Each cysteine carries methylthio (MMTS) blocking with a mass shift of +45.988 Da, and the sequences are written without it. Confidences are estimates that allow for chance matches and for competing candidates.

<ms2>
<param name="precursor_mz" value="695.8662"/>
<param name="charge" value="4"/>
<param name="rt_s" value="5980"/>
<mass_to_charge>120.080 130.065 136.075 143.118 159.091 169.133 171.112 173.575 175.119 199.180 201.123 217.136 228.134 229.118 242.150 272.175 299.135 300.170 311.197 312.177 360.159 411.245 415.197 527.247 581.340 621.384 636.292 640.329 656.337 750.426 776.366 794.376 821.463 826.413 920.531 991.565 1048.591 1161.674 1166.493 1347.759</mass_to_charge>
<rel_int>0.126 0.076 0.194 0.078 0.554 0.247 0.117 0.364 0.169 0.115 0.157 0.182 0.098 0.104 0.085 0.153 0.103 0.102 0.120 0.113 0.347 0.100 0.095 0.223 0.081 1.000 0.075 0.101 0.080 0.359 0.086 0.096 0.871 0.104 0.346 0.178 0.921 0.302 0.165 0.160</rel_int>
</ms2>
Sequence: LMDLYGTPSNIDIWLGAVAEPLVHR [99%]
Formula: C127H198N32O36S
Precursor error: -0.4 ppm
Matched intensity: 85%
Measured neutral mass: 2779.436 Da
Interpreted peaks: 136.075 (imm(Y)), 143.118 (int LG-CO), 159.091 (imm(W)), 171.112 (int LG), 175.119 (y1), 201.123 (int DL-CO), 217.136 (a2), 228.134 (int NI), 229.118 (int DL), 242.150 (int LGA), 272.175 (int IW-CO), 299.135 (int PSN), 300.170 (int IW), 311.197 (y5 2+), 312.177 (y2), 360.159 (b3), 411.245 (y3), 415.197 (int DIW), 527.247 (int PSNID), 581.340 (y11 2+), 621.384 (y5), 640.329 (int PSNIDI), 750.426 (y6), 776.366 (b7-H2O), 794.376 (b7), 821.463 (y7), 920.531 (y8), 991.565 (y9), 1048.591 (y10), 1161.674 (y11), 1347.759 (y12)

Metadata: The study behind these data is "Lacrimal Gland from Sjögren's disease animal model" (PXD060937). The sample was taken from Mus musculus. Recorded for this sample: material: lacrimal gland; strain: BALB/c; health: healthy control; time: 38 weeks of age; extract: urea lysate, S-Trap tryptic digest. Proteolysis: trypsin. Spectra were recorded on Orbitrap Fusion ETD using HCD fragmentation.